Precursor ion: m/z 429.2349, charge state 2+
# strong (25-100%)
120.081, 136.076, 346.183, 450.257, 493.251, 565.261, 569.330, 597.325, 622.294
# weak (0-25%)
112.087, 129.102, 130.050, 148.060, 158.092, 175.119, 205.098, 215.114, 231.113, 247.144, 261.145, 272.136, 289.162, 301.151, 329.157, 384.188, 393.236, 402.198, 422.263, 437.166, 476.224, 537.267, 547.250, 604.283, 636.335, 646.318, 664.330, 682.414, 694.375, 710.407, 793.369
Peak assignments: 148.06 y1 +E, 261.15 y2 +L, 393.24 b3 +RVH, 450.26 b4 +G, 597.33 b5 +F, 710.41 b6 +L, 130.05 y1-H2O, 422.26 a4, 569.33 a5, 682.41 a6, 112.09 imm(R-NH3), 120.08 imm(F)
Possible identities:
* RVHGFLE [fairly high]
Error: -0.3 ppm; Explained intensity: 47%; Bond coverage: 4 of 6; Cleavage: one end was not made by the enzyme; Stretches of unproven order: R1-H3

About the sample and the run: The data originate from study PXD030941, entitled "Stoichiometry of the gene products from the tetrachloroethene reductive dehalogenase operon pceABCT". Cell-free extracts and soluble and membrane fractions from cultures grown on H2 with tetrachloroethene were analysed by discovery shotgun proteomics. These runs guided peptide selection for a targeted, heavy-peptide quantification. Protease: trypsin. What were the spectra measured on? Orbitrap Exploris 480.